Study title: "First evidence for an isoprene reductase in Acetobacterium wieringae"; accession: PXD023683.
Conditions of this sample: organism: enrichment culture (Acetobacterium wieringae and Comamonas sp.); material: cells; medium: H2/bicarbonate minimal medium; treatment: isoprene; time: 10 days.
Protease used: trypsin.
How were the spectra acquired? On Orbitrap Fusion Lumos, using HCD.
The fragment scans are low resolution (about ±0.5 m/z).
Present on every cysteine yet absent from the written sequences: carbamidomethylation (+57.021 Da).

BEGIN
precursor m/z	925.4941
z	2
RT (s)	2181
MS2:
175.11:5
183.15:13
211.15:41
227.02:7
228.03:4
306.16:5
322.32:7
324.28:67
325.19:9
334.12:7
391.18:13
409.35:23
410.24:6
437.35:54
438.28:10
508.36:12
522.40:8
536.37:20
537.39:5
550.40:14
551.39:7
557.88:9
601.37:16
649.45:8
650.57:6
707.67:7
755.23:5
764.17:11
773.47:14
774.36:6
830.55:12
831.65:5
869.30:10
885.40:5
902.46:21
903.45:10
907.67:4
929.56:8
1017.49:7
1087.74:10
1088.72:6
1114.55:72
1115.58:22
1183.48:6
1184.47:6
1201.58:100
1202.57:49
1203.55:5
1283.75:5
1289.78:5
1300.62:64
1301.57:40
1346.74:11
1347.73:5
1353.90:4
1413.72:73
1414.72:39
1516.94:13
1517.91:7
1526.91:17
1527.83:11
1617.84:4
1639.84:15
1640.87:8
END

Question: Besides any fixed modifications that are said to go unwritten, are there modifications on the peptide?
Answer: None.

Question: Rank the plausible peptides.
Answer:
1. IPLILVSPDEHQGEFR (high, 99%)

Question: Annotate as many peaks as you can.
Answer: 175.11 -> y1, 322.32 -> y2, 508.36 -> y4, 773.47 -> y6, 902.46 -> y7, 1017.49 -> y8, 1114.55 -> y9, 557.88 -> y9²⁺, 1201.58 -> y10, 601.37 -> y10²⁺, 1300.62 -> y11, 1413.72 -> y12, 707.67 -> y12²⁺, 1526.91 -> y13, 764.17 -> y13²⁺, 1639.84 -> y14, 869.30 -> y15²⁺, 211.15 -> b2, 324.28 -> b3, 437.35 -> b4, 550.40 -> b5, 649.45 -> b6, 885.40 -> y7-NH3, 1183.48 -> y10-H2O, 1184.47 -> y10-NH3, 1283.75 -> y11-NH3, 306.16 -> b3-H2O, 183.15 -> a2, 409.35 -> a4, 522.40 -> a5, 438.28 -> b4+i, 551.39 -> b5+i, 774.36 -> y6+i, 903.45 -> y7+i, 1115.58 -> y9+i, 1202.57 -> y10+i, 1301.57 -> y11+i, 1414.72 -> y12+i, 1527.83 -> y13+i, 1640.87 -> y14+i

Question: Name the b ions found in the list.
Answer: b2, b3, b4, b5 and b6.